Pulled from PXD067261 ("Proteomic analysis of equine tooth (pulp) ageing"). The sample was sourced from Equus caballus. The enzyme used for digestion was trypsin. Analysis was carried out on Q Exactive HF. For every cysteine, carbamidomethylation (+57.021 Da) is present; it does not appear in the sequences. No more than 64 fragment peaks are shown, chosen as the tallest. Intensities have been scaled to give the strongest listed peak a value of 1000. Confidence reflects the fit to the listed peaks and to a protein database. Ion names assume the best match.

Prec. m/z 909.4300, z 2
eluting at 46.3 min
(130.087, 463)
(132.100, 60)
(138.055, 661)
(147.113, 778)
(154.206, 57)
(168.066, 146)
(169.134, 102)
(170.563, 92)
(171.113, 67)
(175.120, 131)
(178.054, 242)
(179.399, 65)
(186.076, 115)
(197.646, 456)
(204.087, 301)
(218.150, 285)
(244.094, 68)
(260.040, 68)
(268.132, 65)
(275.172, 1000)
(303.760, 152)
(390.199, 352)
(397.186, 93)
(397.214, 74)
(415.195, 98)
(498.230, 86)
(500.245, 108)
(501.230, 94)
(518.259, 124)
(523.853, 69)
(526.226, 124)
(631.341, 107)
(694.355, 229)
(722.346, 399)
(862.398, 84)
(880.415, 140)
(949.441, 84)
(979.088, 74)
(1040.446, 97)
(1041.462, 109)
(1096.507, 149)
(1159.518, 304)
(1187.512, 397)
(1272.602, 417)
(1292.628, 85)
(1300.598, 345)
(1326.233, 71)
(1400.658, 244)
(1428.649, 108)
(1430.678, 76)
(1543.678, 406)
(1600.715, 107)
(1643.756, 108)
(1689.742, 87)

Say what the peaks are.
y1 = 147.113, y2 = 218.150, y3 = 275.172, y4 = 390.199, y5 = 518.259, y6 = 631.341, y10 = 1096.507, y12 = 1292.628, b3 = 397.186, b4 = 526.226, b6 = 722.346, b8 = 880.415, b9 = 1040.446, b10 = 1187.512, b11 = 1300.598, b12 = 1428.649, b13 = 1543.678, b14 = 1600.715, y1-17 = 130.087, y5-18 = 500.245, y5-17 = 501.230, b8-18 = 862.398, a4 = 498.230, a6 = 694.355, a10 = 1159.518, a11 = 1272.602, a12 = 1400.658, internal QD = 244.094, internal ERE = 415.195

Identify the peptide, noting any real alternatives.
  (pyro)-QEREPVGTCFLQDGAK [firm]